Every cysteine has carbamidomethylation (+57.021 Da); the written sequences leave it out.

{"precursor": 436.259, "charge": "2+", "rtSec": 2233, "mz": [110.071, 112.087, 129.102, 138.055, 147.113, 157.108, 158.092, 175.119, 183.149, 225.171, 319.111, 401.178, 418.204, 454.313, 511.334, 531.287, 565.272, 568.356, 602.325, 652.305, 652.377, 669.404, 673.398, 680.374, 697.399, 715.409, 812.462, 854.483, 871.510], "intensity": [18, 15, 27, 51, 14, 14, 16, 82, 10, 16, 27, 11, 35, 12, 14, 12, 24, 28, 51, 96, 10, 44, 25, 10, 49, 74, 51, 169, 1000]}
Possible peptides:
#1 RIALGGER [confident, 99%]
Modifications: none | Chemical formula: C36H66N14O11
Fragment ions: {"175.119": "y1", "418.204": "y4", "531.287": "y5", "602.325": "y6", "715.409": "y7", "454.313": "b4", "511.334": "b5", "568.356": "b6", "697.399": "b7", "157.108": "y1-H2O", "158.092": "y1-NH3", "401.178": "y4-NH3", "680.374": "b7-NH3", "669.404": "a7", "871.510": "precursor", "112.087": "immonium R-NH3"}

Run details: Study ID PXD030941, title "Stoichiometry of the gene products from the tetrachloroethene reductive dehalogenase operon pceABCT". Cleavage enzyme: trypsin. Mass spectrometer used: Orbitrap Exploris 480.